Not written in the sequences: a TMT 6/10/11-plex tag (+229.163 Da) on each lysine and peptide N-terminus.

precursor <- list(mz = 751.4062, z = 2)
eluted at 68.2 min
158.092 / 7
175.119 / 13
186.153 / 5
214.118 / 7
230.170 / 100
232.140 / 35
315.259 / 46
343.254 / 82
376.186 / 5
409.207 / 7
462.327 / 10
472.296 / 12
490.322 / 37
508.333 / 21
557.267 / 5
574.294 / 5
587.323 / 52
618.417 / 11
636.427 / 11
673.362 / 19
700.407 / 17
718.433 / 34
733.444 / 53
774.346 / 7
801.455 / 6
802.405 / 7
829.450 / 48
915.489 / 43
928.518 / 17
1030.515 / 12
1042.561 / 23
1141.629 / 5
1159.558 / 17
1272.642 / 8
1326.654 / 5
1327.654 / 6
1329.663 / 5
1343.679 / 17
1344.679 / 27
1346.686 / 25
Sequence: LEDIEVNVEGR, 0.99
Mods: only the fixed ones
Molecular formula: C61[13C]4H109N16[15N]O23
Mass error: -0.6 ppm
Order not shown by the fragments: none
Annotation: 158.092 -> y1-17, 175.119 -> y1, 214.118 -> internal VN, 230.170 -> cleaved tag, 232.140 -> y2, 315.259 -> a1, 343.254 -> b1, 472.296 -> b2, 557.267 -> y5-17, 574.294 -> y5, 587.323 -> b3, 673.362 -> y6, 700.407 -> b4, 801.455 -> a5, 802.405 -> y7, 829.450 -> b5, 915.489 -> y8, 928.518 -> b6, 1030.515 -> y9, 1042.561 -> b7, 1141.629 -> b8, 1159.558 -> y10

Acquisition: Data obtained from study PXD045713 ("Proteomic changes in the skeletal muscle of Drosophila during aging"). Sample source (organism): Drosophila melanogaster. The sample: run type: fraction series; strain: w1118; material: thorax (skeletal muscle), male; mixed conditions: age 1 week and 8 weeks; fraction: 2. Enzyme used for proteolysis: trypsin. These are HCD spectra acquired on Orbitrap Fusion.